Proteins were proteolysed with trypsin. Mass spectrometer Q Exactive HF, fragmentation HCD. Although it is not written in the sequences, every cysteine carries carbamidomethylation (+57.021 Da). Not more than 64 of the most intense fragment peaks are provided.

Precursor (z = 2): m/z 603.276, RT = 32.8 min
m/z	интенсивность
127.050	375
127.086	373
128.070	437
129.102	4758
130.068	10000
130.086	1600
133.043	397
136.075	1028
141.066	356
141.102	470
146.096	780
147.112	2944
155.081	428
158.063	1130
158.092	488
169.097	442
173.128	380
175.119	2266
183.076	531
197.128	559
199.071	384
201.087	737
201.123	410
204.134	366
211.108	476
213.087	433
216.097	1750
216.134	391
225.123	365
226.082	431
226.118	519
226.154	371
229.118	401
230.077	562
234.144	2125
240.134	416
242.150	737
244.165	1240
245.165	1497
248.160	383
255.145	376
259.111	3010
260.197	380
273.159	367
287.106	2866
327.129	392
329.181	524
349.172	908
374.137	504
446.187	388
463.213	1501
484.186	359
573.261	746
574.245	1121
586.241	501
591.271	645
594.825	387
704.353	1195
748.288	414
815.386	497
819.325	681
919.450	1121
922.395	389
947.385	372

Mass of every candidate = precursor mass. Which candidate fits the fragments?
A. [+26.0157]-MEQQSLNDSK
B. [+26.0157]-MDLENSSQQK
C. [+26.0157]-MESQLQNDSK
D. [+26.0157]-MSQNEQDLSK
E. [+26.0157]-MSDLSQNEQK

[+26.0157]-MESQLQNDSK, labeled C. For the b and y ions, the match counts are 7 for A, 2 for B, 10 for C, 3 for D and 2 for E.

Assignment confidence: 90%
Annotated peaks:
129.102  y1-H2O
130.068  a1
130.086  y1-NH3
147.112  y1
158.063  b1
216.097  internal SQ
216.134  y2-H2O
230.077  internal ND
234.144  y2
242.150  internal QL
259.111  a2
287.106  b2
329.181  internal SQL
349.172  y3
374.137  b3
446.187  y4-NH3
463.213  y4
484.186  b4-H2O
573.261  y5-H2O
574.245  y5-NH3
591.271  y5
704.353  y6
815.386  y7-NH3
919.450  y8